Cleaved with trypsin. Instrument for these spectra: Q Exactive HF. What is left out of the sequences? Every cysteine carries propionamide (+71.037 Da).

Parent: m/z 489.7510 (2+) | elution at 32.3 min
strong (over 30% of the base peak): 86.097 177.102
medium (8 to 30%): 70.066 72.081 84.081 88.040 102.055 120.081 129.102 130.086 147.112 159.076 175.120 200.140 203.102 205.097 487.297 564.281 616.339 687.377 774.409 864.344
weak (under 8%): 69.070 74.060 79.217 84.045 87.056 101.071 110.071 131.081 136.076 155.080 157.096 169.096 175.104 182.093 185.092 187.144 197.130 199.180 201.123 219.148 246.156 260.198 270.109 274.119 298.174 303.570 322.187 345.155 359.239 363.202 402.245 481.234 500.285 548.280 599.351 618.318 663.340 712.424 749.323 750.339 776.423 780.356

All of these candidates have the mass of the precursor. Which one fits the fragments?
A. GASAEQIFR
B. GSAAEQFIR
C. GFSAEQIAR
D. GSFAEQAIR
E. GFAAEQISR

C, i.e. GFSAEQIAR. The counts of b and y ions that match are 2 for A, 1 for B, 8 for C, 5 for D and 3 for E.

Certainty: 90%
Ions assigned: 86.10 immonium L/I, 177.10 a_2, 120.08 immonium F, 774.41 y_7, 175.12 y_1, 616.34 y_5, 205.10 b_2, 687.38 y_6, 487.30 y_4, 102.06 immonium E, 159.08 internal-SA, 481.23 precursor-NH3++, 274.12 b_3-H2O, 246.16 y_2, 359.24 y_3, 84.05 immonium E-H2O, 131.08 internal-SA-CO, 101.07 immonium Q, 345.16 b_4-H2O